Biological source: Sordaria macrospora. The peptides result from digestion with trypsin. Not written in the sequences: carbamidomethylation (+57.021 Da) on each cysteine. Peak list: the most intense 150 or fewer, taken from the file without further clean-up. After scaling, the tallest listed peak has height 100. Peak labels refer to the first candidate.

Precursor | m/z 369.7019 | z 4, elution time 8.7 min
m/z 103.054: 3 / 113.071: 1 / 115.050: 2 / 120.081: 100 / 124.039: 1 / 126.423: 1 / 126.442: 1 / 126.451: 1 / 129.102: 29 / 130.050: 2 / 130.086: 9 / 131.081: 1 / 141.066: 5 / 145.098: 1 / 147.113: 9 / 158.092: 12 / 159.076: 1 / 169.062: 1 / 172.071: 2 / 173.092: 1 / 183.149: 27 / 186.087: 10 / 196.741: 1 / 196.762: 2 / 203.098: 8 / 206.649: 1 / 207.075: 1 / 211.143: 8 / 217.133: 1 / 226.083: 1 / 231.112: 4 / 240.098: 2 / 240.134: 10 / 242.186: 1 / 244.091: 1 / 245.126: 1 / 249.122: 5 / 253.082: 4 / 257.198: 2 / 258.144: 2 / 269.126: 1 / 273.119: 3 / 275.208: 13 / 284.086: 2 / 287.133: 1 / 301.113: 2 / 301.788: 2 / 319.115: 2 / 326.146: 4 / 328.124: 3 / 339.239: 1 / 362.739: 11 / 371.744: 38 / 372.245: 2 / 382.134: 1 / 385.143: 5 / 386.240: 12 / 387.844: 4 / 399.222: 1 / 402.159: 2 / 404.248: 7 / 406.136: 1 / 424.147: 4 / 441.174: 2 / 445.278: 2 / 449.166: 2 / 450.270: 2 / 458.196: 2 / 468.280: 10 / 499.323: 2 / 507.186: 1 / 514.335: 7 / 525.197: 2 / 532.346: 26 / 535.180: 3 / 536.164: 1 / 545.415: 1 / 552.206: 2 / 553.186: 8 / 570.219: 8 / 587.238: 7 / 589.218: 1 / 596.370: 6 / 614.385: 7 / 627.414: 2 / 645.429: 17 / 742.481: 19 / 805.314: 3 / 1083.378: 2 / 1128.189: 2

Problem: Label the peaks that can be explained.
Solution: 147.113 y1+, 275.208 y2+, 404.248 y3+, 532.346 y4+, 645.429 y5+, 742.481 y6+, 371.744 y6++, 445.278 y7++, 186.087 b2+, 287.133 b3+, 458.196 b5+, 587.238 b6+, 129.102 y1-H2O+, 130.086 y1-NH3+, 257.198 y2-H2O+, 386.240 y3-H2O+, 514.335 y4-H2O+, 627.414 y5-H2O+, 362.739 y6-H2O++, 169.062 b2-NH3+, 269.126 b3-H2O+, 326.146 b4-H2O+, 441.174 b5-NH3+, 570.219 b6-NH3+, 158.092 a2+, 131.081 TG-CO internal, 141.066 TG-H2O internal, 145.098 AT-CO internal, 159.076 TG internal, 172.071 GN internal, 173.092 AT internal, 183.149 PI-CO internal, 211.143 PI internal, 217.133 FP-CO internal, 226.083 NE-H2O internal, 240.134 KE-H2O internal, 242.186 IK internal, 244.091 NE internal, 245.126 FP internal, 258.144 KE internal, 273.119 TGN internal, 301.113 GNE internal, 339.239 PIK internal, 402.159 TGNE internal, 468.280 PIKE internal, 499.323 IKEK internal, 120.081 imm. F, 372.245 y6++ iso1

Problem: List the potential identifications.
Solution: NATGNEFPIKEKK, 0.99

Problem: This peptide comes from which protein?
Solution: Uncharacterized protein (SMACR_00823, A0A8S9A2A6), residues 341 to 353.

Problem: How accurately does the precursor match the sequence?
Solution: Taking 369.7018 as the calculated m/z, the error equals +0.3 ppm.

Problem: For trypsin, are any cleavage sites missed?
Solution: 2; cleavage was missed after K10 and K12.

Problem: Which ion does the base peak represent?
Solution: m/z 120.081 is identified as imm. F, representing the immonium ion of phenylalanine.